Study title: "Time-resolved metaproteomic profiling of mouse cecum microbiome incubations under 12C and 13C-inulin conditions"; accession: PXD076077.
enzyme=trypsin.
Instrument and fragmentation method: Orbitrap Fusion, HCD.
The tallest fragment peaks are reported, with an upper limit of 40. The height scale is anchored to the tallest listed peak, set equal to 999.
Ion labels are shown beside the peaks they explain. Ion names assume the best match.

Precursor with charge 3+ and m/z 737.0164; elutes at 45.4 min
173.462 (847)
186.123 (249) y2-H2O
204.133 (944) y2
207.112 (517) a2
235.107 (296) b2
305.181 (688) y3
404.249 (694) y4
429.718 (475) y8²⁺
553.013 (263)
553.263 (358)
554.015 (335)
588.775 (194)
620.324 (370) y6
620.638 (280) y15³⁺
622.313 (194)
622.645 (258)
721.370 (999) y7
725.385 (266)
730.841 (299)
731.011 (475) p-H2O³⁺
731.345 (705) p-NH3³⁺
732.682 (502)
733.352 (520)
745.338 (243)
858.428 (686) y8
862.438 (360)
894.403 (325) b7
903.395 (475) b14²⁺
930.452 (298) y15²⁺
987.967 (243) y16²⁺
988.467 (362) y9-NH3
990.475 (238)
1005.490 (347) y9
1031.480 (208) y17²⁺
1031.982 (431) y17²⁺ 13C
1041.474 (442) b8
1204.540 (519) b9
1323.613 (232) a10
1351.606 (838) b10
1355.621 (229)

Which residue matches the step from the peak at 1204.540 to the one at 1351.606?
A residue mass of 147.068, that of phenylalanine (F), matches the observed gap of 147.066.

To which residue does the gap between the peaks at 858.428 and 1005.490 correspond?
Between the peaks lies a gap of 147.062, matching phenylalanine (F), for which the residue mass is 147.068.

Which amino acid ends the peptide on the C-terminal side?
It is lysine (K).

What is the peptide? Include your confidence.
1. FSDYRPQFYFHTTDVTGK, probability 99%